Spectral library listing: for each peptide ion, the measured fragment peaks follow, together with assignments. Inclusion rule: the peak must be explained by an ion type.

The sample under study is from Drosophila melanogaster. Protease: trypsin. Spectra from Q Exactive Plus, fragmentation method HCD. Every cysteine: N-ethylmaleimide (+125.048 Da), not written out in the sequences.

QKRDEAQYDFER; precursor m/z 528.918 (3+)
120.081 11 b2-H2O++
136.076 21 immonium Y
175.119 48 y1+
255.643 11 b4-H2O++
320.165 10 b5-H2O++
355.683 10 b6-H2O++
364.689 16 b6++
419.712 15 b7-H2O++
420.206 17 b7-NH3++
451.230 40 y3+
522.914 84 parent-H2O+++
523.248 100 parent-NH3+++
559.252 9 b9-NH3++
566.257 57 y4+
664.799 9 y10++
711.343 9 b6-NH3+
728.371 10 b6+
728.846 8 y11++
729.320 77 y5+
840.355 13 y6-NH3+
857.374 19 y6+
Certainty: almost certain, 99%

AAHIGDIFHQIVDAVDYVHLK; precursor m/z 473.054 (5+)
171.113 7 int(IG)
187.071 27 int(DA)
187.108 4 int(VD-CO)
209.103 5 int(AH)
215.103 15 int(VD)
223.155 8 int(HI-CO)
237.135 6 int(VH)
251.103 17 int(DY-CO)
251.150 16 int(HI)
260.197 9 y2+
262.130 5 b3-H2O+
266.125 5 int(HQ)
279.098 4 int(DY)
280.141 33 b3+
283.140 6 b6++
285.135 7 int(FH)
286.140 10 int(IGD)
330.198 9 y5++
350.219 5 int(VHL)
387.712 16 y6++
393.224 12 b4+
397.256 31 y3+
400.197 8 int(YVH)
413.193 6 int(FHQ)
423.199 5 int(HIGD)
437.245 15 y7++
450.246 4 b5+
481.747 21 b9++
496.325 23 y4+
515.224 12 int(DYVH)
526.278 5 int(IFHQ)
530.276 9 y9++
545.776 100 b10++
565.273 25 b6+
602.318 48 b11++
651.850 6 b12++
659.388 29 y5+
678.360 9 b7+
709.364 23 b13++
744.886 5 b14++
774.414 82 y6+
825.427 13 b8+
873.482 15 y7+
962.486 9 b9+
Certainty: almost certain, 99%

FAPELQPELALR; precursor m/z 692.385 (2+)
102.055 5 immonium E
120.081 32 immonium F
141.102 2 int(AP-CO)
169.097 4 int(AP)
175.119 14 y1+
191.118 15 a2+
199.108 19 int(PE-CO)
219.113 8 b2+
227.103 53 int(PE)
242.150 8 int(LQ)
298.140 2 int(APE)
340.187 30 int(PEL)
349.714 4 y6++
359.240 4 y3+
445.207 3 b4+
468.246 30 int(PELQ)
472.325 4 y4+
530.296 2 a5+
558.291 4 b5+
574.328 4 y10-H2O++
574.822 5 y10-NH3++
583.333 100 y10++
618.850 5 y11++
686.356 3 b6+
698.420 98 y6+
808.467 2 y7-H2O+
809.451 4 y7-NH3+
826.478 32 y7+
939.562 30 y8+
1068.605 10 y9+
1165.657 24 y10+
Certainty: almost certain, 99%

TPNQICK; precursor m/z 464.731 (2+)
70.066 44 immonium P
74.061 30 a1+
84.045 11 immonium Q-NH3
84.081 18 immonium K-NH3
86.097 39 immonium L/I
87.056 7 immonium N
101.071 3 immonium Q
129.102 23 y1-H2O+
130.087 11 y1-NH3+
147.113 21 y1+
171.113 20 a2+
199.108 14 b2+
212.103 6 int(PN)
243.109 6 int(NQ)
340.161 5 int(PNQ)
356.193 3 int(NQI)
357.159 3 y2-H2O+
365.682 3 y5++
375.170 17 y2+
405.694 9 y6-NH3++
414.208 100 y6++
441.209 5 b4+
453.247 3 int(PNQI)
455.726 8 parent-H2O++
456.218 5 parent-NH3++
488.254 7 y3+
554.295 3 b5+
599.286 3 y4-NH3+
616.313 7 y4+
713.331 5 y5-NH3+
730.356 22 y5+
827.407 14 y6+
Certainty: almost certain, 99%